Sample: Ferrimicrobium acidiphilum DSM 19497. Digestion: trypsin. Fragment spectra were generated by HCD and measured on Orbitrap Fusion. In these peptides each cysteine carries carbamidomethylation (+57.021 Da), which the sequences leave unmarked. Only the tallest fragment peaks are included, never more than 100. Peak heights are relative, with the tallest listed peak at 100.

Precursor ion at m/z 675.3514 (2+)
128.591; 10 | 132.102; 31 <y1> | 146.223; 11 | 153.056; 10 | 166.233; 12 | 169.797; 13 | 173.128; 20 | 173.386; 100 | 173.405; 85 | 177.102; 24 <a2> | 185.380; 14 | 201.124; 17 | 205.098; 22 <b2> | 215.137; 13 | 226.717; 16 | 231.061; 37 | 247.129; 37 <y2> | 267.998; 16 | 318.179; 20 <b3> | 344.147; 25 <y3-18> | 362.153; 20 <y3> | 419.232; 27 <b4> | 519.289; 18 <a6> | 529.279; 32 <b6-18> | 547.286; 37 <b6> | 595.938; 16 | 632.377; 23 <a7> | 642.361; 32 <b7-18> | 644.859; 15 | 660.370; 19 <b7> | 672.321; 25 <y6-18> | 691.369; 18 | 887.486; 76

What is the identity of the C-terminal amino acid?
L/I = leucine or isoleucine.

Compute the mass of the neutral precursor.
Using (m/z − 1.00728) × 2, the mass is 1348.688 Da.

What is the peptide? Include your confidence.
GFLTGAIQSIDDL, 99%

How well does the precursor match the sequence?
m/z (calc) = 675.3510; error = +0.6 ppm.

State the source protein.
General stress protein 69 (yhdN3, A0A0D8FR33), residues 208 to 220.

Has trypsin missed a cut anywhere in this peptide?
No missed sites.